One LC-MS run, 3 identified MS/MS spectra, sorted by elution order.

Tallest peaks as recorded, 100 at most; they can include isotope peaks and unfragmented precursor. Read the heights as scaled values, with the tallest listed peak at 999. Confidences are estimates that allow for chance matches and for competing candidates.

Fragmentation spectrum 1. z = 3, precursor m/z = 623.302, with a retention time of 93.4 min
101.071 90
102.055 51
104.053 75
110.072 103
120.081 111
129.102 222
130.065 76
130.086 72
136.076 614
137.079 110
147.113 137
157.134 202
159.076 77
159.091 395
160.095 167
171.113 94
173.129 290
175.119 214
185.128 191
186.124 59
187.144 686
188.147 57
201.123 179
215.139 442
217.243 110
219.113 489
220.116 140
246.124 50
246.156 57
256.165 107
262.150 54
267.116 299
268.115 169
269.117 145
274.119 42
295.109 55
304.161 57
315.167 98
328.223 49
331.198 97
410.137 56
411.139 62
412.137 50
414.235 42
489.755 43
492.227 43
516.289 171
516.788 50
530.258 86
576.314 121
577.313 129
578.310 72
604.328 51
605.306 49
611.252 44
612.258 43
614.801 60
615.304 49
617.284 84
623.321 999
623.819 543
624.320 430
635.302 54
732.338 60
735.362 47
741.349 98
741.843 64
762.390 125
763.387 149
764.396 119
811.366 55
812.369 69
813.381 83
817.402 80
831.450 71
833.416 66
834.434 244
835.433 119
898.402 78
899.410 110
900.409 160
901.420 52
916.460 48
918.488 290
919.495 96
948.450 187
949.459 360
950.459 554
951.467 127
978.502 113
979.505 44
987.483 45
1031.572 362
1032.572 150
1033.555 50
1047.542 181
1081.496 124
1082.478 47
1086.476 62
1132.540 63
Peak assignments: 102.055 immonium E, 104.053 immonium M, 110.072 immonium H, 157.134 a2, 175.119 y1, 185.128 b2, 256.165 b3, 304.161 y2, 530.258 y4, 617.284 y5, 635.302 y11 2+, 732.338 y13-H2O 2+, 741.349 y13 2+, 741.843 y13 2+ 13C, 817.402 y7, 916.460 y8, 1132.540 y10
Candidate: LAAMPDHTDVSLSPEER
Assignment confidence: 0.90
Matched intensity: 11%
Bonds covered: 11 of 16
Order not shown by the fragments: L1-A2, P5-D6, T8-D9, S11-L12, P14-E15

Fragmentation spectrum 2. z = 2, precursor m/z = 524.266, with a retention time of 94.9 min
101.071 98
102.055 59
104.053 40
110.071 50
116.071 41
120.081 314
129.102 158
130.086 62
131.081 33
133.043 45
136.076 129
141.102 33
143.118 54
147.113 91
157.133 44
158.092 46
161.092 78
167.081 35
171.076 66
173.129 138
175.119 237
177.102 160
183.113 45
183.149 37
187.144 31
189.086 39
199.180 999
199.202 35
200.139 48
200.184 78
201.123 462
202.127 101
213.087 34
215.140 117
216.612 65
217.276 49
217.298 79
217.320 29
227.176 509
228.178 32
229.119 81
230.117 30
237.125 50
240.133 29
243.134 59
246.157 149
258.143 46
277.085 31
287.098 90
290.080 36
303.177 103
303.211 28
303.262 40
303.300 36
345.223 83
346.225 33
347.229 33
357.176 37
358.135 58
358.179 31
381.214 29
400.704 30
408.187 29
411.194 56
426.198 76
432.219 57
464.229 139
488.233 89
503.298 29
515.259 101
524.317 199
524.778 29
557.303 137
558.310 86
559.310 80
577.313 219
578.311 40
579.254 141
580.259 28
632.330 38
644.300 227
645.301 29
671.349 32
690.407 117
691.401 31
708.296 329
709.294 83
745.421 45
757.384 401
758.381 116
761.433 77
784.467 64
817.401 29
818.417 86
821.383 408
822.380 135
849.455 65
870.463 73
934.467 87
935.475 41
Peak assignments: 104.053 immonium M, 158.092 y1-NH3, 175.119 y1, 287.098 b3, 358.135 b4, 464.229 y4, 515.259 precursor-H2O 2+, 577.313 y5, 761.433 y7
Candidate: DGNALISAMR
Assignment confidence: 0.90
Matched intensity: 10%
Bonds covered: 5 of 9
Order not shown by the fragments: D1-N3, S7-M9

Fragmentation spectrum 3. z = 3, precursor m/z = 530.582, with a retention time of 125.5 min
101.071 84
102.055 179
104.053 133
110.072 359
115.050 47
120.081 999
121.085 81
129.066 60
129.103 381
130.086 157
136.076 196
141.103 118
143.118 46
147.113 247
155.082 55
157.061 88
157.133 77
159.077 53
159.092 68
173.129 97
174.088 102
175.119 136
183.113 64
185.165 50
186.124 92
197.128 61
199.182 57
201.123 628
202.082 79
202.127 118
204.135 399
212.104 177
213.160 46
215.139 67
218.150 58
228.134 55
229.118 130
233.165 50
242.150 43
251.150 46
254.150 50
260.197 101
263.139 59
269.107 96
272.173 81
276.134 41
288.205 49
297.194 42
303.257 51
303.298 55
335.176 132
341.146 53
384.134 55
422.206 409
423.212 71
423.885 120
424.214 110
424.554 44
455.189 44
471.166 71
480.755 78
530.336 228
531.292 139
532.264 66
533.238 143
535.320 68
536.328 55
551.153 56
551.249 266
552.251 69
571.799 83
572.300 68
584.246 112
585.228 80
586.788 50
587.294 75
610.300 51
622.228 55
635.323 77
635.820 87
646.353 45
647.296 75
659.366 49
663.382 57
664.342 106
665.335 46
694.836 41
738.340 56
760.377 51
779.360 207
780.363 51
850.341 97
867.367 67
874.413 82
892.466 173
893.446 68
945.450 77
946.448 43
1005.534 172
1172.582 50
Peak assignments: 102.055 immonium E, 104.053 immonium M, 110.072 immonium H, 129.103 y1-H2O, 130.086 y1-NH3, 147.113 y1, 174.088 a2, 186.124 y2-H2O, 202.082 b2, 204.135 y2, 335.176 y3, 384.134 internal-DMH, 422.206 y4, 423.212 y4 13C, 455.189 b8-NH3 2+, 471.166 internal-SDMH, 533.238 y5-H2O, 551.249 y5, 552.251 y5 13C, 571.799 y10 2+, 572.300 y10 2+ 13C, 664.342 y6, 694.836 y12 2+, 738.340 y13 2+, 779.360 y7, 780.363 y7 13C, 1005.534 y9
Candidate: NSDMHLLDLESMGK
Assignment confidence: 0.99
Matched intensity: 37%
Bonds covered: 11 of 13
Order not shown by the fragments: D3-M4

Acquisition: The biological material was derived from Homo sapiens. Protease for the digest: trypsin. Mass spectrometer: Q Exactive HF. Fragmentation method: HCD.